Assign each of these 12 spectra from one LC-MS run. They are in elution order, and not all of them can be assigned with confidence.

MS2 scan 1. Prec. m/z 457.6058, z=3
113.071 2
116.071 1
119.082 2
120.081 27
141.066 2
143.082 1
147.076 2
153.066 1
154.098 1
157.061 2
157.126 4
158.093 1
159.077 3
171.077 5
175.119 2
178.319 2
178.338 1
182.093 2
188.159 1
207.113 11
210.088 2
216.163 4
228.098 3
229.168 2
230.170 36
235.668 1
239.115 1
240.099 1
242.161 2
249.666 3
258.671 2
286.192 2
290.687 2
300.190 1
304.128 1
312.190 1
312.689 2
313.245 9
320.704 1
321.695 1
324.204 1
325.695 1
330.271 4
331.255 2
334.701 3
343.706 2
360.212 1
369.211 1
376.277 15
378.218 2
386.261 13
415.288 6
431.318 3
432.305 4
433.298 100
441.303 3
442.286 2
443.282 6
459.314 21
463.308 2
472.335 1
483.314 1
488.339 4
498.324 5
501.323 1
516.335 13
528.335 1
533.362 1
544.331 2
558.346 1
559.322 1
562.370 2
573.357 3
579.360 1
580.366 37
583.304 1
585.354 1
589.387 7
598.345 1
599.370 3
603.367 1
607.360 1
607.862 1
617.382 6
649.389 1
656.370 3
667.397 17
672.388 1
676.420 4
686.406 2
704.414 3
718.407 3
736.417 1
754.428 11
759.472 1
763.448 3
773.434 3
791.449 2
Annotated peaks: 376.277 = y1, 433.298 = y2, 580.366 = y3, 290.687 = y3^2+, 667.397 = y4, 754.428 = y5, 459.314 = b2, 516.335 = b3, 258.671 = b3^2+, 617.382 = b4, 704.414 = b5, 791.449 = b6, 415.288 = y2-H2O, 649.389 = y4-H2O, 736.417 = y5-H2O, 441.303 = b2-H2O, 442.286 = b2-NH3, 498.324 = b3-H2O, 249.666 = b3-H2O^2+, 599.370 = b4-H2O, 300.190 = b4-H2O^2+, 686.406 = b5-H2O, 343.706 = b5-H2O^2+, 773.434 = b6-H2O, 431.318 = a2, 488.339 = a3, 589.387 = a4, 676.420 = a5, 763.448 = a6, 141.066 = internal GT-H2O, 159.077 = internal GT, 603.367 = internal K[TMT6plex]GTS, 120.081 = imm. F, 230.170 = cleaved tag
Proposed peptide: TK[TMT6plex]GTSSFGK[TMT6plex] - firm
Formula: C55[13C]8H105N13[15N]2O18; Intensity explained: 71%; Source protein: Large ribosomal subunit protein eL37 (RPL37, P61927); Residues: 2-10; Stretches of unproven order: T1-K2

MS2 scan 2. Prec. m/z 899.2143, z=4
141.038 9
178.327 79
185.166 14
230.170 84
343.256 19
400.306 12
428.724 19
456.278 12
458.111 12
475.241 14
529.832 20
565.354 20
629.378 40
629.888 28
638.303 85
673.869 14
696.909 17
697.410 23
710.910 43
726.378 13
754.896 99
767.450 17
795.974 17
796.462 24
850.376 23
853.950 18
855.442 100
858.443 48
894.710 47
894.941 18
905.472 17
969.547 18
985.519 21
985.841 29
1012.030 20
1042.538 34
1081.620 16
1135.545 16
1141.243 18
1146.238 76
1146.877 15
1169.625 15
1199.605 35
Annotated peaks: 638.303 = y4, 850.376 = y6, 726.378 = y9^2+, 754.896 = y10^2+, 343.256 = b1, 529.832 = b5^2+, 565.354 = b6^2+, 629.378 = b7^2+, 710.910 = b8^2+, 767.450 = b9^2+, 795.974 = b10^2+, 1042.538 = b14^2+, 985.519 = b20^3+, 230.170 = cleaved tag
Proposed peptide: [TMT6plex]-LTEK[TMT6plex]QAQYLGMSC[Carbamidomethyl]DGPFK[TMT6plex]PDHYRY via the M+2 peak - good
Formula: C153[13C]12H250N37[15N]3O45S2; Intensity explained: 41%; Source protein: Adenosylhomocysteinase (AHCY, P23526); Residues: 409-432; Stretches of unproven order: T2-Q5, M11-D14, P16-K18, P19-D20, H21-Y24

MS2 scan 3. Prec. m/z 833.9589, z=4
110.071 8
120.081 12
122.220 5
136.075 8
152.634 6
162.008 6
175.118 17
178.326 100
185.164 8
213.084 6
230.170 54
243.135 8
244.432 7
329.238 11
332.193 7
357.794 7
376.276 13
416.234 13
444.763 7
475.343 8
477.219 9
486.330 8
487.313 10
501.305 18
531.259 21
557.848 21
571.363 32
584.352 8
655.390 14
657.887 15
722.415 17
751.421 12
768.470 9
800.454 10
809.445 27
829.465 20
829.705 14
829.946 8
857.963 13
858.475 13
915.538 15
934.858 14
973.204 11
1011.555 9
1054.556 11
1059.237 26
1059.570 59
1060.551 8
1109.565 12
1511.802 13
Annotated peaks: 175.118 = y1, 477.219 = y4, 809.445 = y12^2+, 1109.565 = y18^2+, 416.234 = b2, 531.259 = b3, 444.763 = b4^2+, 501.305 = b5^2+, 557.848 = b6^2+, 657.887 = b8^2+, 722.415 = b9^2+, 800.454 = b11^2+, 857.963 = b12^2+, 584.352 = b7-H2O^2+, 829.465 = prec-NH3^4+, 230.170 = cleaved tag
Proposed peptide: [TMT6plex]-ADDK[TMT6plex]LIAEEGVDSLNVK[TMT6plex]ELQAAC[Carbamidomethyl]R via the M+1 peak - good
Formula: C134[13C]12H246N35[15N]3O47S; Intensity explained: 36%; Source protein: Mitochondrial proton/calcium exchanger protein (LETM1, O95202); Residues: 357-380; Stretches of unproven order: A1-D2, A7-E8, G10-V11, S13-Q20, A21-C23

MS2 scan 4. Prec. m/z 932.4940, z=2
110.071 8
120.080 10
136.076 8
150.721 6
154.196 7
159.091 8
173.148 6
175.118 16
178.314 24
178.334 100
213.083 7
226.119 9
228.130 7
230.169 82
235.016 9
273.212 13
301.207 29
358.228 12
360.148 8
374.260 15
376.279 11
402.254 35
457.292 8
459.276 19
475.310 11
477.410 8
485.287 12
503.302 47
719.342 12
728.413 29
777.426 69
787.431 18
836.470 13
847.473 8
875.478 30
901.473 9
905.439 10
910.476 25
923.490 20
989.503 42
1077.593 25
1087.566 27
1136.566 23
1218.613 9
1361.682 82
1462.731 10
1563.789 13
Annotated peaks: 175.118 = y1, 777.426 = y7, 989.503 = y9, 1136.566 = y10, 1361.682 = y12, 1462.731 = y13, 1563.789 = y14, 301.207 = b1, 402.254 = b2, 503.302 = b3, 728.413 = b5, 875.478 = b6, 1087.566 = b8, 1218.613 = b9, 485.287 = b3-H2O, 273.212 = a1, 374.260 = a2, 475.310 = a3, 923.490 = prec-H2O^2+, 226.119 = internal PQ, 120.080 = imm. F, 230.169 = cleaved tag
Proposed peptide: [TMT6plex]-ATTPQFPDMILSASR - firm
Formula: C79[13C]4H135N20[15N]O25S; Intensity explained: 63%; Source protein: Small ribosomal subunit protein RACK1 (RACK1, P63244); Residues: 22-36; Stretches of unproven order: P4-Q5, P7-D8, I10-S14

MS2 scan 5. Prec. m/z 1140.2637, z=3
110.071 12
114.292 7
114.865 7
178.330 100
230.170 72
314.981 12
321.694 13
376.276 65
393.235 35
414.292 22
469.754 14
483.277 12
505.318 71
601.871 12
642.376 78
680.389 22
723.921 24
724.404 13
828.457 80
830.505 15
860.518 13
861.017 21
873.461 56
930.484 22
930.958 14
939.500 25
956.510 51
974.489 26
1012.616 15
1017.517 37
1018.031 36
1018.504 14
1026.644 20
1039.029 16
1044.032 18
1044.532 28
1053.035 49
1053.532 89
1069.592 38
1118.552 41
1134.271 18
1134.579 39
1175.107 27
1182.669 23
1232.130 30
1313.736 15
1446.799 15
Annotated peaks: 376.276 = y1, 505.318 = y2, 642.376 = y3, 321.694 = y3^2+, 828.457 = y4, 956.510 = y5, 1069.592 = y6, 1182.669 = y7, 1313.736 = y8, 393.235 = b1, 1026.644 = b4, 680.389 = b7^2+, 1446.799 = b8, 873.461 = b11^2+, 930.484 = b12^2+, 1017.517 = b14^2+, 1053.035 = b15^2+, 1118.552 = b16^2+, 1175.107 = b17^2+, 939.500 = y5-NH3, 469.754 = y5-H2O^2+, 1044.032 = b15-H2O^2+, 1044.532 = b15-NH3^2+, 1134.271 = prec-NH3^3+, 110.071 = imm. H, 230.170 = cleaved tag, 1053.532 = b15^2+ isotope
Proposed peptide: [TMT6plex]-YIYK[TMT6plex]GFESPSDNSSAMLLQWHEK[TMT6plex] via the M+1 peak - firm
Formula: C148[13C]12H240N33[15N]3O44S; Intensity explained: 70%; Source protein: Actin-related protein 2/3 complex subunit 5 (ARPC5, O15511); Residues: 109-131; Stretches of unproven order: I2-K4, G5-E7, P9-D11

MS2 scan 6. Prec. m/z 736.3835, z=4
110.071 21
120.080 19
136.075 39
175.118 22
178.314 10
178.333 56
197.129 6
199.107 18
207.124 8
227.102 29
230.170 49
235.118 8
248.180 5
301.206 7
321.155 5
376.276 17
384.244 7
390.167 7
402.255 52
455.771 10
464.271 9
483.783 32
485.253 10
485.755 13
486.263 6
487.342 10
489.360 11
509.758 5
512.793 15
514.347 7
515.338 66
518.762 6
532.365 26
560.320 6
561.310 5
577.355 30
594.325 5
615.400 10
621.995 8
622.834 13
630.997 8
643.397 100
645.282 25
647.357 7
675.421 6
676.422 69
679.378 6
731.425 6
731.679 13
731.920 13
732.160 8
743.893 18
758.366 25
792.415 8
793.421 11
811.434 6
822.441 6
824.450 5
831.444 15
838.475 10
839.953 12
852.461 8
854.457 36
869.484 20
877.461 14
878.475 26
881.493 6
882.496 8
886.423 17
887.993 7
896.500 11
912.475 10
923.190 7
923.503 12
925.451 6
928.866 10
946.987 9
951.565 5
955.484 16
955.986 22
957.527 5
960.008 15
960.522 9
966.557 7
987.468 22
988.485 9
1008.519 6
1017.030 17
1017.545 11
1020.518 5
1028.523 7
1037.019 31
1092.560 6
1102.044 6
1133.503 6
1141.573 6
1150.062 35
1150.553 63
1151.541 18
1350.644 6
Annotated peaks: 175.118 = y1, 485.253 = y3, 645.282 = y4, 758.366 = y5, 886.423 = y6, 987.468 = y7, 1350.644 = y10, 854.457 = y11^2+, 955.484 = y13^2+, 1037.019 = y14^2+, 1150.062 = y16^2+, 301.206 = b1, 402.255 = b2, 515.338 = b3, 643.397 = b4, 869.484 = b6, 839.953 = b11^2+, 896.500 = b12^2+, 321.155 = y2-NH3, 1133.503 = y8-NH3, 384.244 = b2-H2O, 852.461 = b6-NH3, 831.444 = b11-NH3^2+, 887.993 = b12-NH3^2+, 487.342 = a3, 615.400 = a4, 199.107 = internal PE-CO, 227.102 = internal PE, 390.167 = internal PEY, 560.320 = internal SDK[TMT6plex], 647.357 = internal SDK[TMT6plex]S, 120.080 = imm. F, 136.075 = imm. Y, 230.170 = cleaved tag, 955.986 = y13^2+ isotope
Proposed peptide: [TMT6plex]-ATLQPEYSDK[TMT6plex]SLYTQLC[Carbamidomethyl]FYR via the M+1 peak - firm
Formula: C128[13C]8H207N29[15N]2O39S; Intensity explained: 48%; Source protein: DNA polymerase alpha catalytic subunit (POLA1, P09884); Residues: 1377-1396; Stretches of unproven order: P5-E6, S8-D9, F18-Y19

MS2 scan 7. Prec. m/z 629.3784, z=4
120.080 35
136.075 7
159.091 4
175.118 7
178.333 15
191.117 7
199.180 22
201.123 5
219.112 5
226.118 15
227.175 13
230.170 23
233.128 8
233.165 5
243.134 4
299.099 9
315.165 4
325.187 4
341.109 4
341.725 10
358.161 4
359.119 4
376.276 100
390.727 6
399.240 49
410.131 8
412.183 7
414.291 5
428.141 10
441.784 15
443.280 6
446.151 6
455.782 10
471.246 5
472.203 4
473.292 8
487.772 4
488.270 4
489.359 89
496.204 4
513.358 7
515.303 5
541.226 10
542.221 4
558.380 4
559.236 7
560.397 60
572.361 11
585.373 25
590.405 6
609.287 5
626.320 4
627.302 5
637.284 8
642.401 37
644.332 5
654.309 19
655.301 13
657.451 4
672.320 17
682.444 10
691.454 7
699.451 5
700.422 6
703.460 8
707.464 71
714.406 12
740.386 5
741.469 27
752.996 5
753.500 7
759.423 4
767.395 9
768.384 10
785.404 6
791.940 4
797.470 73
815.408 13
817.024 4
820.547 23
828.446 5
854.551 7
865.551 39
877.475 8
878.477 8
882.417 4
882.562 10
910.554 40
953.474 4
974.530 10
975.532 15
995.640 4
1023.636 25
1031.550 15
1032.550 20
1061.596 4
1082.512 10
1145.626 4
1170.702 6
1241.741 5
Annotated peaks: 376.276 = y1, 489.359 = y2, 560.397 = y3, 707.464 = y4, 820.547 = y5, 703.460 = y8^2+, 752.996 = y9^2+, 817.024 = y10^2+, 865.551 = y11^2+, 227.175 = b2, 471.246 = b4, 672.320 = b6, 785.404 = b7, 654.309 = b6-H2O, 767.395 = b7-H2O, 1061.596 = b17-NH3^2+, 199.180 = a2, 191.117 = internal FA-CO, 201.123 = internal SI, 219.112 = internal FA, 226.118 = internal PQ, 243.134 = internal LE, 315.165 = internal NSI, 325.187 = internal PQV, 341.109 = internal EDN-H2O, 358.161 = internal LED, 359.119 = internal EDN, 446.151 = internal EDNS, 472.203 = internal LEDN, 473.292 = internal K[TMT6plex]D, 572.361 = internal VK[TMT6plex]D, 682.444 = internal PQVK[TMT6plex], 700.422 = internal QVK[TMT6plex]D, 797.470 = internal PQVK[TMT6plex]D, 910.554 = internal PQVK[TMT6plex]DI, 120.080 = imm. F, 230.170 = cleaved tag, 753.500 = y9^2+ isotope
Proposed peptide: ILEDNSIPQVK[TMT6plex]DIIFAIK[TMT6plex] - firm
Formula: C111[13C]8H198N24[15N]2O32; Intensity explained: 57%; Source protein: Pyruvate dehydrogenase E1 component subunit beta, mitochondrial (PDHB, P11177); Residues: 337-354; Stretches of unproven order: E3-D4, N5-S6, K11-I13

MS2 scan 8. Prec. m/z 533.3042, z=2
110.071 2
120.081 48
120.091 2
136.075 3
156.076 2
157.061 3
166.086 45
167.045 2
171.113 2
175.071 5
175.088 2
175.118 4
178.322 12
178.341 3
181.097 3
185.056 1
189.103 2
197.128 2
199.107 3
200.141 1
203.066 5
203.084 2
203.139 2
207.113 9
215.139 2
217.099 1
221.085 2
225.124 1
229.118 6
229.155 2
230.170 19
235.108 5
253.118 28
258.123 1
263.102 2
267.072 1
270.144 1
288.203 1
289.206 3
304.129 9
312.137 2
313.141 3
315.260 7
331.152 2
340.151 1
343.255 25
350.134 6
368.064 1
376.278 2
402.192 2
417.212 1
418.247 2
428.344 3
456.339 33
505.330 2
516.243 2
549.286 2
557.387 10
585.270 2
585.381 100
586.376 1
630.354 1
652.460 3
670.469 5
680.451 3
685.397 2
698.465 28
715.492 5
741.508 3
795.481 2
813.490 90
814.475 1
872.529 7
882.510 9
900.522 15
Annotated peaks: 166.086 = y1, 253.118 = y2, 343.255 = b1, 456.339 = b2, 585.381 = b3, 698.465 = b4, 813.490 = b5, 900.522 = b6, 235.108 = y2-H2O, 350.134 = y3-H2O, 680.451 = b4-H2O, 795.481 = b5-H2O, 882.510 = b6-H2O, 315.260 = a1, 428.344 = a2, 557.387 = a3, 670.469 = a4, 872.529 = a6, 175.071 = internal DS-CO, 185.056 = internal DS-H2O, 203.066 = internal DS, 229.118 = internal LD, 120.081 = imm. F, 230.170 = cleaved tag
Proposed peptide: [TMT6plex]-LLELDSF - firm
Formula: C47[13C]4H81N8[15N]O15; Intensity explained: 80%; Source protein: Proteasome activator complex subunit 3 (PSME3, P61289); Residues: 38-44; Stretches of unproven order: none

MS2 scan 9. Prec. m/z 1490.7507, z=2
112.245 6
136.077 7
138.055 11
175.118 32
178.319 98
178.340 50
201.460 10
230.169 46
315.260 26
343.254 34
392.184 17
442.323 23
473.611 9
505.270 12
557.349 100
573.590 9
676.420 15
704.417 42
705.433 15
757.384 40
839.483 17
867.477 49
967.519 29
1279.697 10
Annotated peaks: 175.118 = y1, 757.384 = y7, 967.519 = y9, 343.254 = b1, 442.323 = b2, 557.349 = b3, 704.417 = b4, 867.477 = b5, 315.260 = a1, 676.420 = a4, 839.483 = a5, 136.077 = imm. Y, 230.169 = cleaved tag
Proposed peptide: [TMT6plex]-IVDFYPEDNNSLQTFPIPAAEVDR via the M+1 peak - good
Formula: C132[13C]4H204N31[15N]O43; Intensity explained: 65%; Source protein: Nuclear receptor 2C2-associated protein (NR2C2AP, Q86WQ0); Residues: 89-112; Stretches of unproven order: P6-F15, P16-I17, P18-D23

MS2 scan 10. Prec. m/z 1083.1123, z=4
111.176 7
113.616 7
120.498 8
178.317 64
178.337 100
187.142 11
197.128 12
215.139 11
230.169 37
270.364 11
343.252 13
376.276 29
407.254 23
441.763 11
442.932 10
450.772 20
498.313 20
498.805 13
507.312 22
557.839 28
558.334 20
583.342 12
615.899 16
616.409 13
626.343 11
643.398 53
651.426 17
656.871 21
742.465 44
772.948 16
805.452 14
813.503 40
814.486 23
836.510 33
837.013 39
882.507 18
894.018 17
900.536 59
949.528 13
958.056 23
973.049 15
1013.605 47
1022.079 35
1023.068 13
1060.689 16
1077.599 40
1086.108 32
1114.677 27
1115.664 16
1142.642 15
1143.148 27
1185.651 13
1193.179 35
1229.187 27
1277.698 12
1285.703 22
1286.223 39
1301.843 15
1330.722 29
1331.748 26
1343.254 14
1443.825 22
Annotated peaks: 376.276 = y1, 1060.689 = y5, 615.899 = y7^2+, 1301.843 = y8, 651.426 = y8^2+, 836.510 = y11^2+, 894.018 = y12^2+, 958.056 = y13^2+, 1022.079 = y14^2+, 1086.108 = y15^2+, 1142.642 = y16^2+, 1193.179 = y17^2+, 1285.703 = y19^2+, 343.252 = b1, 643.398 = b4, 742.465 = b5, 813.503 = b6, 900.536 = b7, 1013.605 = b8, 1114.677 = b9, 1330.722 = b11, 1443.825 = b12, 558.334 = y3-NH3, 949.528 = y13-NH3^2+, 1077.599 = y15-NH3^2+, 197.128 = internal LT-H2O, 215.139 = internal LT, 230.169 = cleaved tag, 837.013 = y11^2+ isotope, 1143.148 = y16^2+ isotope
Proposed peptide: [TMT6plex]-LTAQVASLTSELTTLNATIQQQDQELAGLK[TMT6plex]QQAK[TMT6plex] via the M+1 peak - firm
Formula: C179[13C]12H326N47[15N]3O62; Intensity explained: 56%; Source protein: Nuclear mitotic apparatus protein 1 (NUMA1, Q14980); Residues: 496-529; Stretches of unproven order: T2-Q4, S10-E11, T13-L15, N16-A17, Q24-L26, G28-L29, K30-A33

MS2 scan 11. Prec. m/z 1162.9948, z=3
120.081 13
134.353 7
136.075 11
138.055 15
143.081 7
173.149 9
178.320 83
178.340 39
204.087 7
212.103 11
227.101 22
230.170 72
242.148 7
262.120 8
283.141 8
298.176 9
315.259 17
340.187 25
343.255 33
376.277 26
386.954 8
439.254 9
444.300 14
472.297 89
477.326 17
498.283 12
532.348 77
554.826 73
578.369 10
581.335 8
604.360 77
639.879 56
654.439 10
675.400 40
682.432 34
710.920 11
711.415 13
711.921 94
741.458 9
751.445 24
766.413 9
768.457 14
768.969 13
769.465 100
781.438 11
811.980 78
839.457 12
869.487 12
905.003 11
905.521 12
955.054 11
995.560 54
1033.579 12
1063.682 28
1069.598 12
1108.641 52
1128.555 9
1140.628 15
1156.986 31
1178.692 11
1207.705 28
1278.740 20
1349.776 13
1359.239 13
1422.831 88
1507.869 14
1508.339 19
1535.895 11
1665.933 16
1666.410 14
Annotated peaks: 376.277 = y1, 477.326 = y2, 578.369 = y3, 1063.682 = y5, 532.348 = y5^2+, 1178.692 = y6, 1422.831 = y8, 711.921 = y8^2+, 1535.895 = y9, 768.457 = y9^2+, 811.980 = y10^2+, 869.487 = y11^2+, 905.003 = y12^2+, 1033.579 = y15^2+, 1359.239 = y22^2+, 343.255 = b1, 472.297 = b2, 682.432 = b4, 769.465 = b5, 995.560 = b7, 1108.641 = b8, 1207.705 = b9, 1278.740 = b10, 1349.776 = b11, 1507.869 = b13, 751.445 = b5-H2O, 315.259 = a1, 444.300 = a2, 654.439 = a4, 1156.986 = prec-NH3^3+, 143.081 = internal AA, 227.101 = internal EP, 242.148 = internal VAA, 298.176 = internal PLS, 340.187 = internal EPL, 439.254 = internal PELV, 120.081 = imm. F, 230.170 = cleaved tag
Proposed peptide: [TMT6plex]-IEPLSPELVAAASAVADSLPFDK[TMT6plex]QTTK[TMT6plex] via the M+1 peak - firm
Formula: C149[13C]12H264N33[15N]3O48; Intensity explained: 65%; Source protein: Small ribosomal subunit protein mS31 (MRPS31, Q92665); Residues: 148-174; Stretches of unproven order: P3-L4, P6-E7, A14-V15, P20-F21, K23-Q24

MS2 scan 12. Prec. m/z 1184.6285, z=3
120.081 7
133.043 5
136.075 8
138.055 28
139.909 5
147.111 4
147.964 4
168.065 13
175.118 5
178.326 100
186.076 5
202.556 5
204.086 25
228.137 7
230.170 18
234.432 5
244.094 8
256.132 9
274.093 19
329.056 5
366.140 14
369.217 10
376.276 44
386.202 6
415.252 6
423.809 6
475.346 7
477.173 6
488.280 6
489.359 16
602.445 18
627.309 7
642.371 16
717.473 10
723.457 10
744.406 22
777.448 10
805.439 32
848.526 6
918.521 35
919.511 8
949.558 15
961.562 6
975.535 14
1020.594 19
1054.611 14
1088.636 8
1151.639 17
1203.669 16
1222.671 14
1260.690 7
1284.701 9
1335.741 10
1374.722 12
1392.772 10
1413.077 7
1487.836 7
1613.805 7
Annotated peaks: 376.276 = y1, 489.359 = y2, 602.445 = y3, 717.473 = y4, 848.526 = y5, 949.558 = y6, 1020.594 = y7, 1151.639 = y8, 1222.671 = y9, 1335.741 = y10, 1392.772 = y11, 415.252 = b2, 642.371 = b4, 805.439 = b5, 918.521 = b6, 975.535 = b7, 1088.636 = b8, 1203.669 = b9, 1260.690 = b10, 1374.722 = b11, 777.448 = a5, 244.094 = internal N[Deamidated]GA, 133.043 = imm. C(cam), 136.075 = imm. Y, 230.170 = cleaved tag
Proposed peptide: [TMT6plex]-ANLNYIGLDGNIGC[Carbamidomethyl]LVN[Deamidated]GAGLAMATMDIIK[TMT6plex] - fair; alternatively [TMT6plex]-ANLNYIGLDGNIGC[Carbamidomethyl]LVNGAGLAMATMDIIK[TMT6plex] via the M+1 peak - speculative
The 1 Da shift has two readings: isotope or deamidation.
Source protein: Succinate--CoA ligase [ADP-forming] subunit beta, mitochondrial (SUCLA2, Q9P2R7); Residues: 307-336

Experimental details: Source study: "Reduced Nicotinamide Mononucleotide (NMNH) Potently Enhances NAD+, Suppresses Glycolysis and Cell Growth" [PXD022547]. The analysed material came from Homo sapiens. The sample: material: cultured cells. Peptides were generated by digestion with trypsin. Instrument: Orbitrap Fusion Lumos, HCD.